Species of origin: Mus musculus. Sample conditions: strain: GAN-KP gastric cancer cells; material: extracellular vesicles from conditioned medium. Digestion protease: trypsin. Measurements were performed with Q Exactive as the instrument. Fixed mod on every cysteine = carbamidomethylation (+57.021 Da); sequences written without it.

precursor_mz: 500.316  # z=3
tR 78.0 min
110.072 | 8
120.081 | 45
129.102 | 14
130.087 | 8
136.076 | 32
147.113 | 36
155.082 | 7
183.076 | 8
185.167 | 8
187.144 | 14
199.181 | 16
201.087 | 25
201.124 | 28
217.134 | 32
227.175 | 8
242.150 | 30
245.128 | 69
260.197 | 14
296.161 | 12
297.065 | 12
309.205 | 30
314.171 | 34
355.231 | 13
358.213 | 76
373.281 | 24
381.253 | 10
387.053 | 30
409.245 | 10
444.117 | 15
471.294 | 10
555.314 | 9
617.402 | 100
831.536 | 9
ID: EALLQITIPFLLK [firm, 99%]
PTMs: none; Elemental formula: C73H123N15O18; Taxon: Mus musculus; Order not shown by the fragments: E1-A2, L4-Q5, T7-I8, P9-F10
Ions assigned:
  147.113 y1 +K
  260.197 y2 +L
  373.281 y3 +L
  187.144 y3²⁺
  617.402 y5 +PF
  309.205 y5²⁺
  831.536 y7 +TI
  201.087 b2 +EA
  314.171 b3 +L
  555.314 b5 +LQ
  129.102 y1-H2O
  130.087 y1-NH3
  183.076 b2-H2O
  296.161 b3-H2O
  409.245 b4-H2O
  199.181 int. LL-CO
  217.134 int. PF-CO
  227.175 int. LL
  242.150 int. LQ
  245.128 int. PF
  358.213 int. IPF
  471.294 int. IPFL
  120.081 Imm-F